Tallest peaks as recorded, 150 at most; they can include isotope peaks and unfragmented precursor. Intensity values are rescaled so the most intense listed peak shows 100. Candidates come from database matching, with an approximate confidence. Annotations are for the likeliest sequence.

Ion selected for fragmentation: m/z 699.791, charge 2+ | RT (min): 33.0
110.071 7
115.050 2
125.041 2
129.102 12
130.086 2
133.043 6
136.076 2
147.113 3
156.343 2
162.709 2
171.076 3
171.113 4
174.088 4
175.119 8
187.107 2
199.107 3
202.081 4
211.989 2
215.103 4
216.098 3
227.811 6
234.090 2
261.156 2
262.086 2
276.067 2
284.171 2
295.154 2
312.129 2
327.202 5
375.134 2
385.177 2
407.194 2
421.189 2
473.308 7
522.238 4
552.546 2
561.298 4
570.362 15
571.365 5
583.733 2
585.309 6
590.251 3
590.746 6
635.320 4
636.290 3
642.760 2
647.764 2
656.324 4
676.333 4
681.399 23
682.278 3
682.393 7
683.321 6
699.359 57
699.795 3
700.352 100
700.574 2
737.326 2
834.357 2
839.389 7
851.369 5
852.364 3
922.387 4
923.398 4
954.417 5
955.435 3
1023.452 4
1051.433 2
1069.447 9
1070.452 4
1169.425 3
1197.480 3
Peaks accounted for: y1 +K 147.113 | y4 +EER 561.298 | y5 +D 676.333 | y6 +Y 839.389 | y7 +D 954.417 | y8 +D 1069.447 | y9 +Q 1197.480 | y10(2+) +S 642.760 | b2 +NS 202.081 | y1-H2O 129.102 | y1-NH3 130.086 | y8-H2O 1051.433 | y9-H2O(2+) 590.251 | y9-NH3(2+) 590.746 | b3-H2O 312.129 | a2 174.088 | precursor(2+) 699.795 | Y immonium 136.076 | y8 M+1 1070.452
Assignment: NSQDDYDEERK
Assignment confidence: 99%
Next best: none in contention
PTMs: none
Elemental formula: C55H83N17O26
Calculated mass: 1397.5695 Da
Intensity explained: 18%
Backbone bonds with an ion: 8 of 10
Protein match: Signal recognition particle subunit SRP72 (Srp72, F8VQC1)
Residues: 138-148
Precursor neutral mass: 1397.567 Da
Probably co-isolated: VDC(cam)TANTNTC(cam)NK (2+, m/z 699.29): b2 215.103 | y2 261.156 | b3 375.134 | y3 421.189 | y6 737.326 | y7 851.369 | y9 1023.452

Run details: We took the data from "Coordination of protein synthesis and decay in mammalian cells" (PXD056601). The specimen is from Mus musculus. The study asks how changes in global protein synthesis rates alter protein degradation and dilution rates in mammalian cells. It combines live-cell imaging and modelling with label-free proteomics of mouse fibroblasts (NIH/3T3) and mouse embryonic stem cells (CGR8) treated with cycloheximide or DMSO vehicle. The proteins had been digested by trypsin. The measurements used Orbitrap Exploris 480 as the mass spectrometer and HCD for fragmentation.